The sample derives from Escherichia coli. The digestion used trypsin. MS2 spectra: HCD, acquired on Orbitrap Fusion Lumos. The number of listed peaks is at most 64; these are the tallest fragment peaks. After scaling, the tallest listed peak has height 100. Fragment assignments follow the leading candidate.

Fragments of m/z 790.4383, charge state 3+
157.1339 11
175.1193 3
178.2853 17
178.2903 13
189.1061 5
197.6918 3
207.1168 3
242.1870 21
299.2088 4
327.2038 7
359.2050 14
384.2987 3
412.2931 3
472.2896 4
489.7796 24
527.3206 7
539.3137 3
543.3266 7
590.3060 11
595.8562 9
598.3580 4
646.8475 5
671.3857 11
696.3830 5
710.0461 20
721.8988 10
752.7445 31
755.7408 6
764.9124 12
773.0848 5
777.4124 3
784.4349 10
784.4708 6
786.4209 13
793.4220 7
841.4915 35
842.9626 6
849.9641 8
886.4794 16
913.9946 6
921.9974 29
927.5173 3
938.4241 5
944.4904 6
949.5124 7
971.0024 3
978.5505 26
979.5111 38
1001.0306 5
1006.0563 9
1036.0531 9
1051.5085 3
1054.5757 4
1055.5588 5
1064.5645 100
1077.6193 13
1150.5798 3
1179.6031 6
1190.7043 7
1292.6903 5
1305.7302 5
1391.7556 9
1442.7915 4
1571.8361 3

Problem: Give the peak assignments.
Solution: 979.5111: y18(2+) | 841.4915: y8 | 752.7445: y21(3+) | 921.9974: y17(2+) | 978.5505: y9 | 489.7796: y9(2+) | 242.1870: b2 | 710.0461: y20(3+) | 886.4794: y16(2+) | 359.2050: y3 | 786.4209: y14(2+) | 1077.6193: y10 | 764.9124: b14(2+) | 671.3857: y6 | 590.3060: b11(2+) | 784.4349: prec-H2O(3+) | 721.8988: y13(2+) | 1036.0531: y19(2+) | 1006.0563: b19(2+) | 595.8562: y11(2+) | 1391.7556: b13 | 849.9641: b16(2+) | 543.3266: y5 | 527.3206: b5 | 949.5124: b18(2+) | 793.4220: b15(2+) | 1190.7043: y11 | 913.9946: b17(2+) | 842.9626: y15(2+) | 784.4708: y7 | 1179.6031: b11 | 646.8475: b12(2+) | 1055.5588: y20-H2O(2+) | 696.3830: b13(2+) | 1292.6903: b12 | 1305.7302: y12 | 598.3580: b6 | 1054.5757: b20(2+) | 472.2896: y4 | 299.2088: b3 | 1442.7915: y13 | 539.3137: y10(2+) | 927.5173: b9 | 175.1193: y1 | 412.2931: b4 | 971.0024: y18-NH3(2+) | 777.4124: y14-H2O(2+) | 384.2987: a4 | 1571.8361: y14

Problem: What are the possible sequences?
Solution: LKGLDASIEHDIVHGLQALPSR
Chance of being right: 99%
Not ruled out: none in contention